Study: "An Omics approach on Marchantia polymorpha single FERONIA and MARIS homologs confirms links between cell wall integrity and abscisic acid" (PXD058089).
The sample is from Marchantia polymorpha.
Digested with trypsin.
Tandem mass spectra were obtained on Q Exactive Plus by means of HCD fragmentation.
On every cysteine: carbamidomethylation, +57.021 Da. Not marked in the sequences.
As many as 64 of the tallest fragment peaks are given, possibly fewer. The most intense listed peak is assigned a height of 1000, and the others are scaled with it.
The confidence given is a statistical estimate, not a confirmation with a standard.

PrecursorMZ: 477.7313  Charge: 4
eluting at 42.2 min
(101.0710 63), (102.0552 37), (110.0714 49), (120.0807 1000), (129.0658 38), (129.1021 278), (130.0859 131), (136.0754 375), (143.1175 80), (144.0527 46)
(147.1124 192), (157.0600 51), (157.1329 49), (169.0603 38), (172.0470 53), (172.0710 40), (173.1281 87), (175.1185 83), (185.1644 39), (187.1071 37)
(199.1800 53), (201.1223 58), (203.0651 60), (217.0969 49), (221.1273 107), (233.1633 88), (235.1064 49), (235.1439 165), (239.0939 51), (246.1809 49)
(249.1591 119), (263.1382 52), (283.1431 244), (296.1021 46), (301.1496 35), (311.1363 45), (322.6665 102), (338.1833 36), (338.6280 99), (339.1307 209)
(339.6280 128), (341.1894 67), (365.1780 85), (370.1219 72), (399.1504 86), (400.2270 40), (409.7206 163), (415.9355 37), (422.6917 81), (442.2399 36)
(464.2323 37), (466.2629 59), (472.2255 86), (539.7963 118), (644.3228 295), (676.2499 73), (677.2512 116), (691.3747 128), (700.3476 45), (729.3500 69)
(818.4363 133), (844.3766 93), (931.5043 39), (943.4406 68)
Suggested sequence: FDDKTGTSIVN[Deamidated]GAHETSK
Posterior probability: 90%
PTMs: deamidation on N11
Formula: C80H126N22O32
Calculated mass: 1906.8909 Da
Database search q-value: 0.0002
Taxon: Marchantia polymorpha
Fragment annotation: 120.0807 [imm F], 129.1021 [y(1)-H2O], 147.1124 [y(1)], 130.0859 [y(1)-NH3], 844.3766 [y(8)], 472.2255 [y(9)(2+)], 365.1780 [y(7)(2+)], 422.6917 [y(8)(2+)], 729.3500 [y(7)], 943.4406 [y(9)], 110.0714 [imm H], 235.1064 [a(2)], 464.2323 [y(4)], 102.0552 [imm E], 301.1496 [y(5)(2+)]